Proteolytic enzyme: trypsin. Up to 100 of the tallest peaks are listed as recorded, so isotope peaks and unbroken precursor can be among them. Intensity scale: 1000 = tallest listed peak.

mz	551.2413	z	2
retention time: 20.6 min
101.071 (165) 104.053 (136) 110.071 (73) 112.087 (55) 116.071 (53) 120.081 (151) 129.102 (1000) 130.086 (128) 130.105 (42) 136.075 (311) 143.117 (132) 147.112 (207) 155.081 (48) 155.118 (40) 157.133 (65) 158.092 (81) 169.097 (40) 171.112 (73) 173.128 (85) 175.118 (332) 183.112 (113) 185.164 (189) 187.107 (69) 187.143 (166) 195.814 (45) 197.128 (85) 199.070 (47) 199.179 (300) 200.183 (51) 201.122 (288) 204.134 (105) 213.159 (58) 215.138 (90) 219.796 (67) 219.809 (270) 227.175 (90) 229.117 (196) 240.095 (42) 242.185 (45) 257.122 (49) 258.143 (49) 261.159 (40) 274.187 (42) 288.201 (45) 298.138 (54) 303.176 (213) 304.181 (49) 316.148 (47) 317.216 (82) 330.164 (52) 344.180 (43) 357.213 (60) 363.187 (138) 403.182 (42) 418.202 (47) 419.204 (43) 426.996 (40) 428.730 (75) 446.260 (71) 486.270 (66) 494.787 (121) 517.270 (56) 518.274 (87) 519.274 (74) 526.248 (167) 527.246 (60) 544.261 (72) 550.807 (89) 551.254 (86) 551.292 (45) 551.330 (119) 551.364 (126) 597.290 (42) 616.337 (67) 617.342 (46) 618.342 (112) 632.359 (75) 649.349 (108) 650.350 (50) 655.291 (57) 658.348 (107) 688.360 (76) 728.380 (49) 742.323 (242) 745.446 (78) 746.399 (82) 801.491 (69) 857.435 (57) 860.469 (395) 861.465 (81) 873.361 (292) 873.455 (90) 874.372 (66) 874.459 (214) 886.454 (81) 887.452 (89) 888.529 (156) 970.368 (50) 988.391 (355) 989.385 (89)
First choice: IDMSEYSEK, firm, 99%
Elemental formula: C46H72N10O19S
Monoisotopic mass: 1100.4696 Da
Precursor mass error: -1.4 ppm
Backbone bonds with an ion: 7 of 8
Precursor neutral mass: 1100.468 Da
Order not fixed by the main ion series: S7-E8
Peak assignments: Imm-M at 104.053; y1-H2O at 129.102; y1-NH3 at 130.086; y1-H2O iso1 at 130.105; Imm-Y at 136.075; y1 at 147.112; a2 at 201.122; b2 at 229.117; y2-H2O at 258.143; y3 at 363.187; y4 at 526.248; y4 iso1 at 527.246; y5 at 655.291; y6 at 742.323; y7 at 873.361; y7 iso1 at 874.372; y8 at 988.391